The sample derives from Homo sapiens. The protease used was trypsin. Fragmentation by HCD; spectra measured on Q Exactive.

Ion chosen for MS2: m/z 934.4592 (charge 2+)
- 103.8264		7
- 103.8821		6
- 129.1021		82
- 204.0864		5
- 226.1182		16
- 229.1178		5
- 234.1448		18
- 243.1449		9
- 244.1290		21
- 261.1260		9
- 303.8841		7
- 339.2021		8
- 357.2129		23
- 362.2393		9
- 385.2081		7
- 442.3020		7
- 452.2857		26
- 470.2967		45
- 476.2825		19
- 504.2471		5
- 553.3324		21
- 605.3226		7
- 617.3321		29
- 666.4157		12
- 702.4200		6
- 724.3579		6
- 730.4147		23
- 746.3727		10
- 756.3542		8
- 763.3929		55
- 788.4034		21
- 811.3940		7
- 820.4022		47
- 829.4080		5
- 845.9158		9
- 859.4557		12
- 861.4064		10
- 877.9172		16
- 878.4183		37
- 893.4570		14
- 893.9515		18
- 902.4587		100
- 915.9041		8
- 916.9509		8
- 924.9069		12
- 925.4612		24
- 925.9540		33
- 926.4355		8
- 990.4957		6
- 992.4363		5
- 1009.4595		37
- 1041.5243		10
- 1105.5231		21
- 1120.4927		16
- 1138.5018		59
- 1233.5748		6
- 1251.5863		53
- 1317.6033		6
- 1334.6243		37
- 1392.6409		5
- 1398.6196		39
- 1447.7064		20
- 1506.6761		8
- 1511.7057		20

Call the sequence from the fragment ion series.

The neutral mass is 1866.904 Da for the 2+ precursor at m/z 934.4592.

For the y series, read from the C-terminus and start from water plus a proton (19.018):
y2 234.1448: +215.1270 = possibly K + S (order not shown)
y3 362.2393: +128.0945 = K
y4 476.2825: +114.0432 = N
y5 605.3226: +129.0401 = E
y7 763.3929: +158.0703 = possibly A + S, or G + T (order not shown)
y8 878.4183: +115.0254 = D
y9 1009.4595: +131.0412 = M
y10 1138.5018: +129.0423 = E
y11 1251.5863: +113.0845 = L/I
y12 1398.6196: +147.0333 = M(+15.99)
y13 1511.7057: +113.0861 = L/I
Intact peptide (MH+) less the final y ion: 356.21 = an unresolved gap

The b ions, taken from the N-terminus, build up from a proton (1.007):
b2 229.1178: +228.1105 = possibly D + L/I, or E + V, or M + P (order not shown)
b3 357.2129: +128.0951 = K
b4 470.2967: +113.0838 = L/I
b5 617.3321: +147.0354 = M(+15.99)
b6 730.4147: +113.0826 = L/I
b7 859.4557: +129.0410 = E
b8 990.4957: +131.0400 = M
b9 1105.5231: +115.0274 = D
b 1392.6409: +287.1178 = possibly T + W (order not shown)
b 1506.6761: +114.0352 = N
Last b -> MH+ - H2O (whole peptide): 343.22 = an unresolved gap

Partial sequence: <gap 228.1105>KLM[Oxidation]LEMD<gap 158.0703>ENK<gap 215.1270>. Leu and Ile weigh the same, so both are written L.

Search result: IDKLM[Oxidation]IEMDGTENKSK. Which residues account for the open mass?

ID accounts for the 228.1105 gap (calc. 228.111).
GT accounts for the 158.0703 gap (calc. 158.069).
SK accounts for the 215.1270 gap (calc. 215.127).
Total: 1866.907 Da calculated, 1866.904 Da from the precursor.

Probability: 0.99
Fragment assignments: {"129.1021": "y1-H2O", "229.1178": "b2", "234.1448": "y2", "243.1449": "internal-NK", "244.1290": "internal-DK", "261.1260": "internal-LM[Oxidation]", "339.2021": "b3-H2O", "357.2129": "b3", "362.2393": "y3", "442.3020": "a4", "452.2857": "b4-H2O", "470.2967": "b4", "476.2825": "y4", "504.2471": "internal-DKLM[Oxidation]", "553.3324": "b5-CH4SO", "605.3226": "y5", "617.3321": "b5", "666.4157": "b6-CH4SO", "702.4200": "a6", "724.3579": "y13-CH4SO^2+", "730.4147": "b6", "746.3727": "y7-NH3", "756.3542": "y13^2+", "763.3929": "y7", "788.4034": "y14-CH4SO^2+", "811.3940": "y14-H2O^2+", "820.4022": "y14^2+", "845.9158": "y15-CH4SO^2+", "859.4557": "b7", "861.4064": "b15^2+", "877.9172": "y15^2+", "878.4183": "y8", "902.4587": "parent-CH4SO^2+", "925.4612": "parent-H2O^2+", "925.9540": "parent-NH3^2+", "990.4957": "b8", "992.4363": "y9-NH3", "1009.4595": "y9", "1041.5243": "b9-CH4SO", "1105.5231": "b9", "1120.4927": "y10-H2O", "1138.5018": "y10", "1233.5748": "y11-H2O", "1251.5863": "y11", "1334.6243": "y12-CH4SO", "1392.6409": "b12", "1398.6196": "y12", "1447.7064": "y13-CH4SO", "1506.6761": "b13", "1511.7057": "y13"}